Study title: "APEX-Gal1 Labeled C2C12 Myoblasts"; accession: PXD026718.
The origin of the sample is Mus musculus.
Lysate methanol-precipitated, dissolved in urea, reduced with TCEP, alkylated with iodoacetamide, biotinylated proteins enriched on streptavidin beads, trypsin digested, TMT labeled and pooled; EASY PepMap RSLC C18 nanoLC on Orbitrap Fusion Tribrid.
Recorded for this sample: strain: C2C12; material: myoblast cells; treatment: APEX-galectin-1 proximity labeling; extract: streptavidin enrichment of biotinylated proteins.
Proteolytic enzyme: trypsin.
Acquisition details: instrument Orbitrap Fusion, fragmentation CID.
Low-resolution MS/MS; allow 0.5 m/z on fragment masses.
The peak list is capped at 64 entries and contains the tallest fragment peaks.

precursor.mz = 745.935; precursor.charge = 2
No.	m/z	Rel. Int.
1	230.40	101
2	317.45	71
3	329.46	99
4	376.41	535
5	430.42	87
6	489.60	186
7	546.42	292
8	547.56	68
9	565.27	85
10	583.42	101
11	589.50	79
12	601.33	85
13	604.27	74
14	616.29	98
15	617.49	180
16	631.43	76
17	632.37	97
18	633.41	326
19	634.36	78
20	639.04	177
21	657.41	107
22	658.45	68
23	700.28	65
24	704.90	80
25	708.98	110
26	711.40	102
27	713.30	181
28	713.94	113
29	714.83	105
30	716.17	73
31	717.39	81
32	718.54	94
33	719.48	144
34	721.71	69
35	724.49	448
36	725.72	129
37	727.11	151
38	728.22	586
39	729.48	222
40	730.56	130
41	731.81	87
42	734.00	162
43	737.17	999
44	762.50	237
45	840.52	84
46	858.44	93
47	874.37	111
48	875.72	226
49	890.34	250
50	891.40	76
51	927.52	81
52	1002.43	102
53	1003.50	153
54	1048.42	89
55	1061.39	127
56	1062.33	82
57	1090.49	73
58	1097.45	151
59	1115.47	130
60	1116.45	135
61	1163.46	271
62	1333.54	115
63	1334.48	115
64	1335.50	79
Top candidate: LTVSSLQESGLK[+229.1629]
Probability correct: 99%
Mods: a TMT 6/10/11-plex tag on K12
Chemical formula: C62[13C]4H116N15[15N]O22
Share of listed intensity explained: 47%
Bond coverage: 10 of 11
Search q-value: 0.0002
Protein match: Filamin-A (Flna, Q8BTM8)
Taxon: Mus musculus
Residues the ladder does not order: L1-T2
Fragment assignments: {"y1": 376.41, "y2": 489.60, "y3": 546.42, "y3 13C": 547.56, "b6-H2O": 583.42, "y9 2+": 589.50, "b6": 601.33, "y4": 633.41, "y4 13C": 634.36, "y10 2+": 639.04, "b7-H2O": 711.40, "b7": 729.48, "b7 13C": 730.56, "precursor-H2O 2+": 737.17, "y5": 762.50, "b8-H2O": 840.52, "b8": 858.44, "y6": 890.34, "y6 13C": 891.40, "b9-H2O": 927.52, "b10": 1002.43, "y7": 1003.50, "y8": 1090.49, "b11": 1115.47}